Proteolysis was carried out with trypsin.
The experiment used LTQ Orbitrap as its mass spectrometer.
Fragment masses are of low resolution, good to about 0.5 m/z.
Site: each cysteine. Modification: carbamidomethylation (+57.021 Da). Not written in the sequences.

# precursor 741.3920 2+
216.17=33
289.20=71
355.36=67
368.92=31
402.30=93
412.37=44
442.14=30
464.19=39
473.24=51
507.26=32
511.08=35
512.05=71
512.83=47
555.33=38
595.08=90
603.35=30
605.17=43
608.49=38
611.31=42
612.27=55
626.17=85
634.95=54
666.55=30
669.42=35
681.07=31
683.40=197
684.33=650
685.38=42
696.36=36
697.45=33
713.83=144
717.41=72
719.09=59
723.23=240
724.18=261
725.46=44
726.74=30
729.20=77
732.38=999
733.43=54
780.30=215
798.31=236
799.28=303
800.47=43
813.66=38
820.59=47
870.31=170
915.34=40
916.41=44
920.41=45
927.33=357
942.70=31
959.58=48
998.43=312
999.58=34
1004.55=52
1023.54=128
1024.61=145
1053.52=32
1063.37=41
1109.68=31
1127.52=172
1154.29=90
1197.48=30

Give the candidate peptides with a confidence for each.
QLLEAGADPNALNR
Probability: 99%

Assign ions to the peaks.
[(289.20, "y2"), (355.36, "b3"), (402.30, "y3"), (464.19, "y9^2+"), (473.24, "y4"), (555.33, "b5"), (595.08, "b6-NH3"), (612.27, "b6"), (683.40, "b7"), (684.33, "y6"), (685.38, "y6 isotope"), (732.38, "precursor-H2O^2+"), (780.30, "b8-H2O"), (798.31, "b8"), (799.28, "y7"), (800.47, "y7 isotope"), (870.31, "y8"), (927.33, "y9"), (998.43, "y10"), (999.58, "y10 isotope"), (1063.37, "b11-NH3"), (1127.52, "y11")]